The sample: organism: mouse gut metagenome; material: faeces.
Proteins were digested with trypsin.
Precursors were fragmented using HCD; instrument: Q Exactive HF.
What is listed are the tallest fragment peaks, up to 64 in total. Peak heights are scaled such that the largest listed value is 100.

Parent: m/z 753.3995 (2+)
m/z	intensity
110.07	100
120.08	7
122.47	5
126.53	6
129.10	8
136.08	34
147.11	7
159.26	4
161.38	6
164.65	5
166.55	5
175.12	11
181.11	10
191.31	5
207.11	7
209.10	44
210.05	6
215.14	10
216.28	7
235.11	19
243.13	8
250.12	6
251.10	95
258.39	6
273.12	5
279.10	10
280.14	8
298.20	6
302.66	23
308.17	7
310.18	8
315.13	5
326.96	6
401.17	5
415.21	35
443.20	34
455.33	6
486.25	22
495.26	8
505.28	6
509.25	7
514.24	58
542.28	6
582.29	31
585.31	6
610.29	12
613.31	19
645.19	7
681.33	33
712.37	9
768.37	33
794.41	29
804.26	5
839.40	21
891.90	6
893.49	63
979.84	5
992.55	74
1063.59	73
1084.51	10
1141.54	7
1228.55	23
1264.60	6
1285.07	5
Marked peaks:
y1 175.12
y5 509.25
y6 610.29
y7 681.33
y8 794.41
y9 893.49
y10 992.55
y11 1063.59
b2 235.11
b4 443.20
b5 514.24
b6 613.31
b7 712.37
a2 207.11
a4 415.21
a5 486.25
a6 585.31
internal AH-CO 181.11
internal AH 209.10
internal AAH 280.14
internal HAV 308.17
H immonium 110.07
Y immonium 136.08
Rank 1: YAAHAVVLATGGYGR
Confidence in the match: almost certain
Modified residues: none; Molecular formula: C68H104N20O19; Order taken from the database: Y1-A2, A3-H4, G11-G14